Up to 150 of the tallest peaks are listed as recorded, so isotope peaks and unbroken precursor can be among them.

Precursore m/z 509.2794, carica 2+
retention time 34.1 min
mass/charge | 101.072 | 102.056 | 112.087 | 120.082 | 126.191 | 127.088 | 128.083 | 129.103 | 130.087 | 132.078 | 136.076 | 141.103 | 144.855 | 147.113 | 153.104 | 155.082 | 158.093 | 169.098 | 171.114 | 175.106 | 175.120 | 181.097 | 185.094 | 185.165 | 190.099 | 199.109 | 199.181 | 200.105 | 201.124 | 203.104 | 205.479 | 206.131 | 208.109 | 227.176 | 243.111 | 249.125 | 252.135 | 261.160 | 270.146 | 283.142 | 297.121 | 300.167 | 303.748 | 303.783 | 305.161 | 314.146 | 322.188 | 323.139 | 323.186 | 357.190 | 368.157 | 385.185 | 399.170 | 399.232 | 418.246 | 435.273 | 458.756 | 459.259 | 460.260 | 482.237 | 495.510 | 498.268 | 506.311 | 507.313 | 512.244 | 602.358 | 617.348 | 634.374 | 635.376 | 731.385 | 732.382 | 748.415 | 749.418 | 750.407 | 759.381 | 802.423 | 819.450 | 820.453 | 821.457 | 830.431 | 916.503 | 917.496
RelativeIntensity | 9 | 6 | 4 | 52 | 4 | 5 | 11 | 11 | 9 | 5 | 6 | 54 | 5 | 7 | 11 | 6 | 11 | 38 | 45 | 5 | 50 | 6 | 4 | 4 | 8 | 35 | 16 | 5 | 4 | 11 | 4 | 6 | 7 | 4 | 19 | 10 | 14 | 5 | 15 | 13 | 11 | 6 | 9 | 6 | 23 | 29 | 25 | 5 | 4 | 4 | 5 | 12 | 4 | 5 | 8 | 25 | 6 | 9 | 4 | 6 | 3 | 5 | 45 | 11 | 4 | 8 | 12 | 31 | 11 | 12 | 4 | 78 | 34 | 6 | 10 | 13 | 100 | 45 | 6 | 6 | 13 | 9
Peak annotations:
* 175.12 = y1 +R
* 322.19 = y2 +F
* 435.27 = y3 +I
* 506.31 = y4 +A
* 634.37 = y5 +Q
* 748.42 = y6 +N
* 819.45 = y7 +A
* 916.50 = y8 +P
* 458.76 = y8^2+
* 199.11 = b2 +TP
* 270.15 = b3 +A
* 512.24 = b5 +NQ
* 158.09 = y1-17
* 305.16 = y2-17
* 418.25 = y3-17
* 617.35 = y5-17
* 731.39 = y6-17
* 802.42 = y7-17
* 181.10 = b2-18
* 252.14 = b3-18
* 171.11 = a2
* 141.10 = int(PA-28)
* 169.10 = int(PA)
* 200.11 = int(QA)
* 243.11 = int(NQ)
* 261.16 = int(IF)
* 283.14 = int(PAN)
* 314.15 = int(ANQ)
* 385.19 = int(ANQA)
* 460.26 = int(QAIF)
* 482.24 = int(PANQA)
* 101.07 = immonium Q
* 112.09 = immonium R-17
* 120.08 = immonium F
* 507.31 = y4 M+1
* 635.38 = y5 M+1
* 732.38 = y6-17 M+1
* 749.42 = y6 M+1
* 820.45 = y7 M+1
* 821.46 = y7 M+2
Proposed sequence: TPANQAIFR
ID confidence: very strong
Could also be: none close
Modified residues: none
Elemental formula: C45H72N14O13
Precursor mass error: +3.8 ppm
Backbone bonds with an ion: 8 of 8
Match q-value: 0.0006
Protein: Aspartate--tRNA ligase, cytoplasmic (AspRS, Q9XYM1)
Location: 219-227
Measured neutral mass: 1016.544 Da
Residues whose order the peaks leave open: none

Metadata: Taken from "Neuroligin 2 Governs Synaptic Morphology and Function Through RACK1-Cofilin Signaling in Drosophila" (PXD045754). Organism of origin: Drosophila melanogaster. Sample conditions: extract: affinity pull-down. Digestion of the proteins employed trypsin. Instrument used: Q Exactive. Fragmentation used: HCD.